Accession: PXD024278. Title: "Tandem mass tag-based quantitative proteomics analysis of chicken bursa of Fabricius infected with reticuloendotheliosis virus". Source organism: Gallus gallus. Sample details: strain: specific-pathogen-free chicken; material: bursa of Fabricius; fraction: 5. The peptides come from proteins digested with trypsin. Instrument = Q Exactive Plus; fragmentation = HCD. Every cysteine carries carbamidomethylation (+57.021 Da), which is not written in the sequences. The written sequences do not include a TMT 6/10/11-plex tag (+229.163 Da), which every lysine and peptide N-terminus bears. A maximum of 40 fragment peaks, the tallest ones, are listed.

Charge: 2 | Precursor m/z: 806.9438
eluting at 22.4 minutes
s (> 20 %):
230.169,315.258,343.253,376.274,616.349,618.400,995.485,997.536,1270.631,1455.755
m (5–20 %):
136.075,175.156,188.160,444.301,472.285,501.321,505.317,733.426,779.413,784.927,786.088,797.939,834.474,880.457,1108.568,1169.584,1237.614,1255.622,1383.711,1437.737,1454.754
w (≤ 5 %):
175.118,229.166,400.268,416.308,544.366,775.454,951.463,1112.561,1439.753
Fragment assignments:
* 376.274 = y1
* 505.317 = y2
* 618.400 = y3
* 733.426 = y4
* 834.474 = y5
* 997.536 = y6
* 1112.561 = y7
* 1169.584 = y8
* 1270.631 = y9
* 343.253 = b1
* 444.301 = b2
* 501.321 = b3
* 616.349 = b4
* 779.413 = b5
* 880.457 = b6
* 995.485 = b7
* 1108.568 = b8
* 1237.614 = b9
* 315.258 = a1
* 416.308 = a2
* 797.939 = precursor-H2O++
* 136.075 = immonium Y
* 230.169 = whole tag
Top hit: LTGDYTDIEK (confidence 0.99)
Elemental formula: C66[13C]8H119N13[15N]2O24
Cleavages seen: 9 of 9
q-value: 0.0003
Protein's organism: Gallus gallus
Stretches of unproven order: none